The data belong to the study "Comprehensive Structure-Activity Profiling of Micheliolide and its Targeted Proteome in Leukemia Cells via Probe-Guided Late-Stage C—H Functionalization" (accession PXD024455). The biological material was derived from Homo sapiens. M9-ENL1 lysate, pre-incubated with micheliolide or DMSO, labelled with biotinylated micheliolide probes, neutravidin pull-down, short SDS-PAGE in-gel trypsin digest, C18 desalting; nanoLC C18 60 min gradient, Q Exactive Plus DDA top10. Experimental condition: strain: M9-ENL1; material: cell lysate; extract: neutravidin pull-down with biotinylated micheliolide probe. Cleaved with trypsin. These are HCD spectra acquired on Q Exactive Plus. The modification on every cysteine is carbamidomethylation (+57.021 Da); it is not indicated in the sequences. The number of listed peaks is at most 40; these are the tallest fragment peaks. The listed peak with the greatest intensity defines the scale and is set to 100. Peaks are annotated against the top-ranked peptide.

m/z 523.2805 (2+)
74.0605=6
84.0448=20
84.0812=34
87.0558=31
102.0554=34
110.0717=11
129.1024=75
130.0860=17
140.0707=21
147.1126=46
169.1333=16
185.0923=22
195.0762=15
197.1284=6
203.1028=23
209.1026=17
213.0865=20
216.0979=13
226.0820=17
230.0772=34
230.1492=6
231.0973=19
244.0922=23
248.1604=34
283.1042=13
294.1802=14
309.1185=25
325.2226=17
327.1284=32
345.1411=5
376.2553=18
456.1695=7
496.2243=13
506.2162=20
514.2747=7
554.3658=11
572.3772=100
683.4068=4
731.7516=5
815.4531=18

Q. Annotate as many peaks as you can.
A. 147.1126 is y1 +K, 248.1604 is y2 +T, 376.2553 is y3 +K, 572.3772 is y5 +PV, 231.0973 is b2 +ET, 345.1411 is b3 +N, 129.1024 is y1-H2O, 130.0860 is y1-NH3, 230.1492 is y2-H2O, 554.3658 is y5-H2O, 683.4068 is y6-H2O, 213.0865 is b2-H2O, 327.1284 is b3-H2O, 456.1695 is b4-H2O, 102.0554 is a1, 203.1028 is a2, 514.2747 is p-H2O++, 169.1333 is internal PV-CO, 197.1284 is internal PV, 216.0979 is internal TN, 226.0820 is internal NE-H2O, 244.0922 is internal NE, 325.2226 is internal PVK, 74.0605 is imm T, 84.0448 is imm E-H2O, 84.0812 is imm K-NH3, 87.0558 is imm N

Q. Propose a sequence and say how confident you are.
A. ETNEPVKTK
Certainty: very high

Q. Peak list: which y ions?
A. y1, y2, y3 and y5.

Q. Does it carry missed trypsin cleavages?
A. The count is 1, after K7.

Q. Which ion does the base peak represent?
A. That peak, m/z 572.3772, is y5: the last 5 residues (PVKTK), charge 1+.

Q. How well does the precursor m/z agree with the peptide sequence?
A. m/z calculated: 523.2798. Resulting error: +1.2 ppm.